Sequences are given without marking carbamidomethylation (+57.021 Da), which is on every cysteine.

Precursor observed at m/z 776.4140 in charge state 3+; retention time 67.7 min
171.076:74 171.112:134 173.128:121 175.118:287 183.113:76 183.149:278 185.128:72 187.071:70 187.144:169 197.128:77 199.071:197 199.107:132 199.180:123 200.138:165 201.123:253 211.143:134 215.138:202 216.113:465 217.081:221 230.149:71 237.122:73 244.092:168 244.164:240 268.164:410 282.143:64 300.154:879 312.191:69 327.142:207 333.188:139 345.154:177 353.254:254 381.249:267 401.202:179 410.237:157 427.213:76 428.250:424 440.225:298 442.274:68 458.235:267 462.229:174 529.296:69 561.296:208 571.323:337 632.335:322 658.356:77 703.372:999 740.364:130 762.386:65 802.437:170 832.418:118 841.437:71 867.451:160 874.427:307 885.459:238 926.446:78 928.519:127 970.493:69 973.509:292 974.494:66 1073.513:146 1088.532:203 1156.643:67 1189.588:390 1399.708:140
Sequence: GPLILSVTM[+15.9949]PLTDGNVAAVESAR
Match confidence: 99%
Mods: oxidation on M9
Chemical formula: C100H171N27O34S
Calculated mass: 2326.2202 Da
Bonds covered: 13 of 22
Protein match: Uncharacterized protein (PTTT1_LOCUS49357, A0A8J9XCC0)
Residues: 228-250
Protein's organism: Phaeodactylum tricornutum
Neutral mass: 2326.220 Da
Residues the ladder does not order: G1-L3, L5-M9, P10-L11, G14-N15, S21-A22
Labelled peaks:
y1	175.118
b3	268.164
int. AVE-H2O	282.143
int. AVE	300.154
int. PLT	312.191
y3	333.188
a4	353.254
b4	381.249
y4	462.229
y5	561.296
y6	632.335
y7	703.372
y8	802.437
b9	928.519
y10	973.509
y11	1088.532
y12	1189.588
y14	1399.708

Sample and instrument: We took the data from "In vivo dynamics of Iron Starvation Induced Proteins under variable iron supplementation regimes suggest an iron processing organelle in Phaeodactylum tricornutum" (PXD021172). Biological source: Phaeodactylum tricornutum. Conditions of this sample: material: cells. Proteins were digested with trypsin. Instrument | Q Exactive Plus.